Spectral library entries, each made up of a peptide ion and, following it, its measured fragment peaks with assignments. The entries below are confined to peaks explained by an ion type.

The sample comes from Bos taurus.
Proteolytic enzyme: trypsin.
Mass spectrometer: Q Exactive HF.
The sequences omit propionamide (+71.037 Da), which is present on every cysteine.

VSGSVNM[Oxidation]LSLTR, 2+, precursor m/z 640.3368
159.11 826 a2
175.12 519 y1
187.11 675 b2
226.12 568 b3-H2O
276.16 583 y2
313.15 463 b4-H2O
389.25 589 y3
476.28 963 y4
589.37 712 y5
786.44 999 y7-CH4SO
850.44 996 y7
1093.56 517 y10
Est. probability: 0.99